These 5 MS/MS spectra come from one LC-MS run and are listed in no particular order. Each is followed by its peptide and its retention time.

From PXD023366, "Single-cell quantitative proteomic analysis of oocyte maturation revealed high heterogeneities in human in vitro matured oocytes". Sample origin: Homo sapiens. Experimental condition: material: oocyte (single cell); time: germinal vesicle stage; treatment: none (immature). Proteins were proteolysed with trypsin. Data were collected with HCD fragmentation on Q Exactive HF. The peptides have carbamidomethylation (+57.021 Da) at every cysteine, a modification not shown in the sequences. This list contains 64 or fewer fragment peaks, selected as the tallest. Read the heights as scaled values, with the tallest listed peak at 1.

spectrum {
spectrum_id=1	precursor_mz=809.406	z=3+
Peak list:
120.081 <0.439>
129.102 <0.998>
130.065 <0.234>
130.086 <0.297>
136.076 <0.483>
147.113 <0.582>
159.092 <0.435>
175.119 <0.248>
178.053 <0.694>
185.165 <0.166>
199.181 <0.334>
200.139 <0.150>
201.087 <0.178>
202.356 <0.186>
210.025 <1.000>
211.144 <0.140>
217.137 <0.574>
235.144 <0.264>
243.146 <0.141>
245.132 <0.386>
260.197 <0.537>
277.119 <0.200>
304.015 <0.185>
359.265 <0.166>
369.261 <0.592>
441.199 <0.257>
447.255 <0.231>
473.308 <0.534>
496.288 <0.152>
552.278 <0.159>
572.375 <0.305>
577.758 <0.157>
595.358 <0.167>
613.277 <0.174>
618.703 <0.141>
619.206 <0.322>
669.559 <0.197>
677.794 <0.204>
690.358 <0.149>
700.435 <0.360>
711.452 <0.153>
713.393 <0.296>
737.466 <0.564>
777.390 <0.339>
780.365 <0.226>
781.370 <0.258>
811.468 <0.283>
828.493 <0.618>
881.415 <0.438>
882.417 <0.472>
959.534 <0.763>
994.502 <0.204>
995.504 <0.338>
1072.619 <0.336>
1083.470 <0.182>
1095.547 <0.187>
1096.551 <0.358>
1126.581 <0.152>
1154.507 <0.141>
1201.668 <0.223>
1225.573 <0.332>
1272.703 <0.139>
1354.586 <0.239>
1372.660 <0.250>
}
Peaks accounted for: y1 at 147.113 | y2 at 260.197 | y3 at 359.265 | y4 at 473.308 | y5 at 572.375 | y6 at 700.435 | y7 at 828.493 | y8 at 959.534 | y9 at 1072.619 | y10 at 1201.668 | y11 at 1272.703 | b2 at 243.146 | b5 at 496.288 | b11 at 1083.470 | b12 at 1154.507 | b12++ at 577.758 | b13++ at 613.277 | b14 at 1354.586 | b14++ at 677.794 | y1-H2O at 129.102 | y1-NH3 at 130.086 | y7-NH3 at 811.468
Proposed peptide: KNPGVGNGDDEAAELMQQVNVLK (99%)
tR = 55.1 min

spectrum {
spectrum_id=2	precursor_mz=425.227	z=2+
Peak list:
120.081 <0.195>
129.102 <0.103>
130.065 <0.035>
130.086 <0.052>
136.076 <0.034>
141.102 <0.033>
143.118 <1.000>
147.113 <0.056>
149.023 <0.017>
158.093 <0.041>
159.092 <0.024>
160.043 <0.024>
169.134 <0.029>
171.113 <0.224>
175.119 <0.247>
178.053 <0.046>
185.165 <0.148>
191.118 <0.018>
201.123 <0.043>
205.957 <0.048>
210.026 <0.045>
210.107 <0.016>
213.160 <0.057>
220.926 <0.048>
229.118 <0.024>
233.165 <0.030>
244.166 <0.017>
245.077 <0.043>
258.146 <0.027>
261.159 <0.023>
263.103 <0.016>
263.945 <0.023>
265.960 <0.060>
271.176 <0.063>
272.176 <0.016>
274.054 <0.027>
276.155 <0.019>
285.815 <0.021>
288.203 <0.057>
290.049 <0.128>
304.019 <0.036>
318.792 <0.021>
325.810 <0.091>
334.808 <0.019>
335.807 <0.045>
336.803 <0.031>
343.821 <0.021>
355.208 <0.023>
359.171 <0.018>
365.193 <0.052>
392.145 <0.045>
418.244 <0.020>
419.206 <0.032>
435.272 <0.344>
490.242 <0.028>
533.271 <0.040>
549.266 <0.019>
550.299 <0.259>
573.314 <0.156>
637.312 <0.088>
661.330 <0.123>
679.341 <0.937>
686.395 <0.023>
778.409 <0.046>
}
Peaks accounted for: y1 at 175.119 | y2 at 288.203 | y3 at 435.272 | y4 at 550.299 | y5 at 679.341 | y6 at 778.409 | b2 at 171.113 | y1-NH3 at 158.093 | y2-NH3 at 271.176 | y3-NH3 at 418.244 | y4-NH3 at 533.271 | y5-H2O at 661.330 | a2 at 143.118 | internal VE-CO at 201.123 | internal VE at 229.118 | internal FL-CO at 233.165 | internal ED at 245.077 | internal FL at 261.159 | internal DF at 263.103 | internal EDF at 392.145 | immonium F at 120.081
Proposed peptide: AVEDFLR (99%)
tR = 28.5 min

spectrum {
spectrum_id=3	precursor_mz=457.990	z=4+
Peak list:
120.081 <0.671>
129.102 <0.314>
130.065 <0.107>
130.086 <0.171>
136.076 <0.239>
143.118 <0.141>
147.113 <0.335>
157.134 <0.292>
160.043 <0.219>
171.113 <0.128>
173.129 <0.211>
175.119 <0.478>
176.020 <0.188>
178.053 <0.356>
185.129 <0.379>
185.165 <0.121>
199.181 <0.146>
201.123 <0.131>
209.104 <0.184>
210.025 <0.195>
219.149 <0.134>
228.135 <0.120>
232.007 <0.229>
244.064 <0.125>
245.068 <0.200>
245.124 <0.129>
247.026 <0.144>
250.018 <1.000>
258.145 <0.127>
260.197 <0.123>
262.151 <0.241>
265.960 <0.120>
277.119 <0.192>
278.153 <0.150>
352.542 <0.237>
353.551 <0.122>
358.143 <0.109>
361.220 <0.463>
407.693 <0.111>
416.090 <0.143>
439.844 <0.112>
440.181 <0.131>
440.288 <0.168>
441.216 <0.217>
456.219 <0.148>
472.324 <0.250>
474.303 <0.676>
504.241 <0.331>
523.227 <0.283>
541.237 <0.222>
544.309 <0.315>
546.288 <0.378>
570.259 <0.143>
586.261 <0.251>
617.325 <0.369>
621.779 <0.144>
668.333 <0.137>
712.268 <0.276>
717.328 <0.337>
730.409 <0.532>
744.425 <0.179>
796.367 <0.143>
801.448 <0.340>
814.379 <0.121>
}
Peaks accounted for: y1 at 175.119 | y2 at 262.151 | y3 at 361.220 | y4 at 474.303 | b2 at 209.104 | b7 at 814.379 | b7++ at 407.693 | b8++ at 456.219 | b10++ at 586.261 | b11++ at 621.779 | y2-NH3 at 245.124 | b7-H2O at 796.367 | internal PME at 358.143
Proposed peptide: AHHMHLSPMEAILVSR (99%)
Likely interfering peptide: LALLEEAR, 2+, precursor 457.77. Ions: b2 at 185.129 | y4 at 504.241 | y5 at 617.325 | y6 at 730.409 | y7 at 801.448
tR = 26.8 min

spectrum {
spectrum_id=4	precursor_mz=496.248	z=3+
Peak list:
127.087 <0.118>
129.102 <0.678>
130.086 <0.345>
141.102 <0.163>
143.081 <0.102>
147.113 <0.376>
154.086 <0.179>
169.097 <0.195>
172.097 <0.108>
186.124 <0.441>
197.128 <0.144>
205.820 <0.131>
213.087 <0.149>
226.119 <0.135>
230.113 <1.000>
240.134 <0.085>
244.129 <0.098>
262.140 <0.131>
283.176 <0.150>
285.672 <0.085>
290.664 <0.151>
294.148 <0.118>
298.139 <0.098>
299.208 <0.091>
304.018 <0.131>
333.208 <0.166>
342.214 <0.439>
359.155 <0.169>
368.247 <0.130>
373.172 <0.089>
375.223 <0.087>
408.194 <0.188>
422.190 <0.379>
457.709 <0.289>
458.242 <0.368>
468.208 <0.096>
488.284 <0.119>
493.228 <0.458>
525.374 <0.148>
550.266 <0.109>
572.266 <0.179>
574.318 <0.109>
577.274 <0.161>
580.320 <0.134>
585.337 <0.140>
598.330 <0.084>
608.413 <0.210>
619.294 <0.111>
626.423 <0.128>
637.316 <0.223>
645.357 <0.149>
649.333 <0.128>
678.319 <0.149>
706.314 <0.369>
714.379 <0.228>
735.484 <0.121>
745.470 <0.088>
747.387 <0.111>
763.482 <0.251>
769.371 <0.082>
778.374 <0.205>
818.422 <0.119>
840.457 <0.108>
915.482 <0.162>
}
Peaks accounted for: y1 at 147.113 | y3 at 375.223 | y5 at 619.294 | y6 at 747.387 | y7 at 818.422 | y8 at 915.482 | y8++ at 458.242 | y11++ at 637.316 | b5 at 572.266 | y1-H2O at 129.102 | y1-NH3 at 130.086 | a2 at 186.124 | internal DKD at 359.155 | internal KED at 373.172
Proposed peptide: NVDKDPAKEDVEK (90%)
Likely interfering peptide: RKPDTIEVQQM[+15.9949]K, 3+, precursor 496.93. Ions: y2 at 294.148 | y4 at 550.266 | b5 at 598.330 | y5 at 649.333 | y6 at 778.374 | b7 at 840.457
tR = 7.8 min

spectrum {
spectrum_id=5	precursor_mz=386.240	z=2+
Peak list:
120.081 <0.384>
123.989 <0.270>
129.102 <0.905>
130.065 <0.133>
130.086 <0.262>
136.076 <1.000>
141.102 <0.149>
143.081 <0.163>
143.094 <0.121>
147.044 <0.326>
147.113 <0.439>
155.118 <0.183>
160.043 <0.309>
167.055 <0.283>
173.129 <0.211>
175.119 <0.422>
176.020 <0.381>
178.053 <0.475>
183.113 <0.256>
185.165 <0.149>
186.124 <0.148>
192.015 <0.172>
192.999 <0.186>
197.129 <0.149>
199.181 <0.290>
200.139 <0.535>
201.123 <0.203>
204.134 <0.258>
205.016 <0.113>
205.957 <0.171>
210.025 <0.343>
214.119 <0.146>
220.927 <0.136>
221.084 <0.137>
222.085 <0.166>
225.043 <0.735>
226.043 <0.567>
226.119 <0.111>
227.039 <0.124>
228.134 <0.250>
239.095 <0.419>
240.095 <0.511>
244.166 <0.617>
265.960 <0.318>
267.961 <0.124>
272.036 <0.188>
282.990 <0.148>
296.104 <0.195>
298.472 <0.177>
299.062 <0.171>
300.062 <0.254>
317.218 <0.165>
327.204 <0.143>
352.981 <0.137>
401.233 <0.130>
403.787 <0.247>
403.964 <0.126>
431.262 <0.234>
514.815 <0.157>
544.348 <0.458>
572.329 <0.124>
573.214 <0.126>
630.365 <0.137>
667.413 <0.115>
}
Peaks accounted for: y1 at 147.113 | y2 at 204.134 | y3 at 317.218 | y4 at 431.262 | y5 at 544.348 | b2 at 228.134 | y1-H2O at 129.102 | y1-NH3 at 130.086 | y2-H2O at 186.124 | a2 at 200.139
Proposed peptide: NLINLGK (99%)
tR = 21.4 min